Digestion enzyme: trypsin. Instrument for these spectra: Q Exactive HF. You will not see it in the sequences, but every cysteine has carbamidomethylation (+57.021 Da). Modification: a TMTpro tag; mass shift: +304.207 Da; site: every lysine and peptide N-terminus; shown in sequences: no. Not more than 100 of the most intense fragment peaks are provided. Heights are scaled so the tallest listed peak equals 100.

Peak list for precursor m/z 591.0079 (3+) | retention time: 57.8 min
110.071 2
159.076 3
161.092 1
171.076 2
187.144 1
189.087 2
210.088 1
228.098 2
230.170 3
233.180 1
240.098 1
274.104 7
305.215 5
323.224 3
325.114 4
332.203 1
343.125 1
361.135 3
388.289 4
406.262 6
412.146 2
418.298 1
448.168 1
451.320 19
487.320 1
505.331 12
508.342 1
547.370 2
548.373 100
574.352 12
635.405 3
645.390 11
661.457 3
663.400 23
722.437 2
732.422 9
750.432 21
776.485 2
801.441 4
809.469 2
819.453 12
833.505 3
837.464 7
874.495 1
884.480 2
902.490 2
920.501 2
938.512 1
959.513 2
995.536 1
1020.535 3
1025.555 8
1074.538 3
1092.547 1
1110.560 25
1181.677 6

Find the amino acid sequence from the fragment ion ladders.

The 3+ precursor ion, m/z 591.0079, has neutral mass 1770.002 Da.

Start at 19.018 (water plus a proton) and follow the y series from the C-terminus:
y1 451.320: +432.302 = K(+304.21)
y2 548.373: +97.053 = P
y3 661.457: +113.084 = L/I
y4 776.485: +115.028 = D
y5 833.505: +57.020 = G
Mass difference, last y ion to MH+: 937.50 = unidentified residues

From the N-terminus, the b series, with one proton (1.007) as its origin:
b1 406.262: +405.255 = T with the terminal +304.21
b2 505.331: +99.069 = V
b4 663.400: +158.069 = a gap consistent with A + S, or G + T
b5 750.432: +87.032 = S
b6 837.464: +87.032 = S
b7 938.512: +101.048 = T
b8 995.536: +57.024 = G
b9 1110.560: +115.024 = D
Gap between the last b ion and the whole peptide (MH+, less water): 642.44 = unidentified residues

What the steps support is TV<158.069>SSTGDLPK; they leave the rest open. L stands for leucine or isoleucine, which have the same mass.

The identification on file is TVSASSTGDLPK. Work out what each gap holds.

SA accounts for the 158.069 gap (calc. 158.069).
Total: 1770.002 Da calculated, 1770.002 Da from the precursor.

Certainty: 0.99
Peak annotations: 548.373 = y2 | 1110.560 = b9 | 663.400 = b4 | 750.432 = b5 | 451.320 = y1 | 819.453 = b6-H2O | 505.331 = b2 | 574.352 = b3-H2O | 645.390 = b4-H2O | 732.422 = b5-H2O | 274.104 = int(TGD) | 837.464 = b6 | 406.262 = b1 | 305.215 = whole tag | 833.505 = y5 | 635.405 = a4 | 361.135 = int(STGD) | 661.457 = y3 | 159.076 = int(SA) | 722.437 = a5 | 920.501 = b7-H2O | 189.087 = int(ST) | 776.485 = y4 | 171.076 = int(ST-H2O) | 809.469 = a6 | 487.320 = b2-H2O | 161.092 = int(ST-CO) | 1092.547 = b9-H2O | 938.512 = b7 | 995.536 = b8